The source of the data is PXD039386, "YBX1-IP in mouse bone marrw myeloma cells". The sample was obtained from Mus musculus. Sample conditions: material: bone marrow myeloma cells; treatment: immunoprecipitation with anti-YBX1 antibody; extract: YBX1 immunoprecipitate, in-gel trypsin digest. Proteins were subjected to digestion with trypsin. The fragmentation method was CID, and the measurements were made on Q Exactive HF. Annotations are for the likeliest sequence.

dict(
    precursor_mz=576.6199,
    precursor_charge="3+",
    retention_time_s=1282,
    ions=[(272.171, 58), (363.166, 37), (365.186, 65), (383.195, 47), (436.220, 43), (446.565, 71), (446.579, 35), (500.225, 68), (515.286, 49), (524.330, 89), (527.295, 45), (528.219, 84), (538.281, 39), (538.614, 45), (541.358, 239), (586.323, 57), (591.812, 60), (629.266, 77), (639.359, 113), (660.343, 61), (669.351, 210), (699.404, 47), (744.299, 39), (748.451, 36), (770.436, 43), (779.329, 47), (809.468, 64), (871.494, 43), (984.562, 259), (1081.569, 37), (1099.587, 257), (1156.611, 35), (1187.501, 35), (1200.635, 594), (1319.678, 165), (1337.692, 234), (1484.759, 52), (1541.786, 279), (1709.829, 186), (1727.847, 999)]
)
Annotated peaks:
| m/z | ion |
|---|---|
| 272.171 | y2 |
| 500.225 | a5 |
| 524.330 | y4-NH3 |
| 528.219 | b5 |
| 538.281 | y15(3+) |
| 538.614 | y15(3+) M+1 |
| 541.358 | y4 |
| 591.812 | y11-H2O(2+) |
| 629.266 | b6 |
| 639.359 | y5-NH3 |
| 660.343 | y12-H2O(2+) |
| 669.351 | y12(2+) |
| 744.299 | b7 |
| 809.468 | y7-NH3 |
| 984.562 | y9 |
| 1081.569 | y10-H2O |
| 1099.587 | y10 |
| 1187.501 | b12 |
| 1200.635 | y11 |
| 1319.678 | y12-H2O |
| 1337.692 | y12 |
| 1484.759 | y13 |
| 1541.786 | y14 |
| 1727.847 | p |
First choice: DAGFHTN(deam)GTGLDLRPR
Match confidence: high
PTMs: deamidation on N7 | Formula: C73H114N24O25 | Calculated mass: 1726.8387 Da | Share of listed intensity explained: 82% | Bond coverage: 9 of 15 | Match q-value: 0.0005 | Neutral mass: 1726.838 Da